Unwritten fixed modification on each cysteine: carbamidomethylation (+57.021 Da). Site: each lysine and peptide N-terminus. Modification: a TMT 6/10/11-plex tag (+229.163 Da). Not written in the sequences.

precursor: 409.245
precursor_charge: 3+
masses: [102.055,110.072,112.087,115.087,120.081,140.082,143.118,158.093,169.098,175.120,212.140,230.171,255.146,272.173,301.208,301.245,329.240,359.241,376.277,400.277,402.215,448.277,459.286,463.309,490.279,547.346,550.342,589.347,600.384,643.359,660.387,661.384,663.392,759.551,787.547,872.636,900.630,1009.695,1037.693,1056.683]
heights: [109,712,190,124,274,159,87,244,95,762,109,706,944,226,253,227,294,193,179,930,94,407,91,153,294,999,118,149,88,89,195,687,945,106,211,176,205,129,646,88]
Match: AFVESSK - 0.99
Modifications: only the fixed ones; Share of listed intensity explained: 25%; Bond coverage: 6 of 6; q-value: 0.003
Assignments: 376.28 y1 | 463.31 y2 | 550.34 y3 | 301.21 b1 | 448.28 b2 | 547.35 b3 | 102.06 immonium E | 120.08 immonium F | 230.17 cleaved tag

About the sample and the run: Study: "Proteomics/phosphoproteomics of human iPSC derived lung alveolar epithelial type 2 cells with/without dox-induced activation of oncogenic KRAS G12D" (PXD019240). The biological material was derived from Homo sapiens. Sample conditions: strain: iPSC line with NKX2-1 GFP and SFTPC tdTomato reporters; material: iPSC-derived alveolar epithelial type 2 cells; genotype: doxycycline-inducible KRAS G12D in AAVS1; extract: whole proteome; tmt mix: doxycycline vs vehicle. Digested with trypsin. MS/MS acquired on Q Exactive HF-X. The peak lists were processed by MaxQuant, which moves fragments of known charge to their 1+ m/z.